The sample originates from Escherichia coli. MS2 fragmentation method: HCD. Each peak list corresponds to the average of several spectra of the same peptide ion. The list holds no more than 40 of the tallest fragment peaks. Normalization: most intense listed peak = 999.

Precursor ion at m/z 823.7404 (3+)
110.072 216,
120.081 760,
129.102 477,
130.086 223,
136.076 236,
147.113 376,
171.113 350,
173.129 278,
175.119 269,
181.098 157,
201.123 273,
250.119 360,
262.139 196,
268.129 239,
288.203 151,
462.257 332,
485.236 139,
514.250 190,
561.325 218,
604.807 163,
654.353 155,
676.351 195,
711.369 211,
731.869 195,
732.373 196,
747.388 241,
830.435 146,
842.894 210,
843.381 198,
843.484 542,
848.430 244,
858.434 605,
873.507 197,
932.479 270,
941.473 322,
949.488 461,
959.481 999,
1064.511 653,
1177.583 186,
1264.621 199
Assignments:
147.113 y(1)
262.139 y(2)
462.257 y(4)
561.325 y(5)
676.351 y(6)
747.388 y(7)
848.430 y(8)
949.488 y(9)
1064.511 y(10)
1177.583 y(11)
1264.621 y(12)
731.869 y(14)²⁺
201.123 b(2)
129.102 y(1)-H2O
130.086 y(1)-NH3
830.435 y(8)-H2O
173.129 a(2)
171.113 int LG
514.250 int PTSID
120.081 immonium F
732.373 y(14)²⁺ M+1
Sequence: SLMLGEAGFTPTSIDTTADVSLDK (confident)
Explained intensity: 53%
From protein: Peroxiredoxin OsmC (osmC, P0C0L2)
Residues whose order the peaks leave open: S1-L2, M3-T10, P11-T12, S21-L22